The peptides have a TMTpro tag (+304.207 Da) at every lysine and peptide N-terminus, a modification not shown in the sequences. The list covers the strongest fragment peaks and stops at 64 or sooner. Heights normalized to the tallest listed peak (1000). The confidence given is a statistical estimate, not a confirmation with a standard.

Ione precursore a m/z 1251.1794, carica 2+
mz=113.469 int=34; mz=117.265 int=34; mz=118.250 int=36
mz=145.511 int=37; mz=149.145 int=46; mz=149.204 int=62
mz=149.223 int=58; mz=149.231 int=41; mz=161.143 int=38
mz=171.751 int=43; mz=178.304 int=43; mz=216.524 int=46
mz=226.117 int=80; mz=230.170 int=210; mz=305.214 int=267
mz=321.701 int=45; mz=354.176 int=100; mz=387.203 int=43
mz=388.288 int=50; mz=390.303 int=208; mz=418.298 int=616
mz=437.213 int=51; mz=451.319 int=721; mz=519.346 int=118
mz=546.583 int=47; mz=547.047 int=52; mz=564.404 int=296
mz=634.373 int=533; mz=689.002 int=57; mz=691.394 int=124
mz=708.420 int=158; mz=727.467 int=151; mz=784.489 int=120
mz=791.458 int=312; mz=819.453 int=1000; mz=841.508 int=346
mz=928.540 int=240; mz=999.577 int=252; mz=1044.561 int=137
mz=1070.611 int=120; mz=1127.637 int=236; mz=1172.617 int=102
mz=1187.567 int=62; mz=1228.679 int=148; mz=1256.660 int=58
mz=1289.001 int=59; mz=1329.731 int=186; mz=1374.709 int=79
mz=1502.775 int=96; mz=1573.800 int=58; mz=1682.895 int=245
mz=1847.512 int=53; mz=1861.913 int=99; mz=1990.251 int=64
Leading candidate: ITN[Deamidated]GQPQQTTGAASGGYIK
Estimated probability: 99%
Other candidates: nothing close
Molecular formula: C96[13C]14H179N25[15N]4O36
Error: +1.0 ppm
Bond coverage: 17 of 18
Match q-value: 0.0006
Protein match: Synaptosomal-associated protein 23 (Snap23, O09044)
Location: 122-140
Organism: Mus musculus
Precursor neutral mass: 2500.344 Da
Assigned peaks:
mz=113.469 int=34 <?>; mz=117.265 int=34 <?>; mz=118.250 int=36 <?>
mz=145.511 int=37 <?>; mz=149.145 int=46 <?>; mz=149.204 int=62 <?>
mz=149.223 int=58 <?>; mz=149.231 int=41 <?>; mz=161.143 int=38 <?>
mz=171.751 int=43 <?>; mz=178.304 int=43 <?>; mz=216.524 int=46 <?>
mz=226.117 int=80 <internal QP>; mz=230.170 int=210 <?>; mz=305.214 int=267 <tag ion>
mz=321.701 int=45 <?>; mz=354.176 int=100 <internal QPQ>; mz=387.203 int=43 <?>
mz=388.288 int=50 <?>; mz=390.303 int=208 <a1>; mz=418.298 int=616 <b1>
mz=437.213 int=51 <?>; mz=451.319 int=721 <y1>; mz=519.346 int=118 <b2>
mz=546.583 int=47 <?>; mz=547.047 int=52 <?>; mz=564.404 int=296 <y2>
mz=634.373 int=533 <b3>; mz=689.002 int=57 <?>; mz=691.394 int=124 <b4>
mz=708.420 int=158 <?>; mz=727.467 int=151 <y3>; mz=784.489 int=120 <y4>
mz=791.458 int=312 <a5>; mz=819.453 int=1000 <b5>; mz=841.508 int=346 <y5>
mz=928.540 int=240 <y6>; mz=999.577 int=252 <y7>; mz=1044.561 int=137 <b7>
mz=1070.611 int=120 <y8>; mz=1127.637 int=236 <y9>; mz=1172.617 int=102 <b8>
mz=1187.567 int=62 <?>; mz=1228.679 int=148 <y10>; mz=1256.660 int=58 <?>
mz=1289.001 int=59 <?>; mz=1329.731 int=186 <y11>; mz=1374.709 int=79 <b10>
mz=1502.775 int=96 <b12>; mz=1573.800 int=58 <b13>; mz=1682.895 int=245 <y14>
mz=1847.512 int=53 <?>; mz=1861.913 int=99 <?>; mz=1990.251 int=64 <?>

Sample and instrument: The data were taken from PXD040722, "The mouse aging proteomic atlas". Species: Mus musculus. Recorded for this sample: strain: C57BL/6J; genotype: wild type; mixed in run: ages 6, 15, 24 and 30 months. The protease used was trypsin. Acquisition instrument: Orbitrap Fusion Lumos.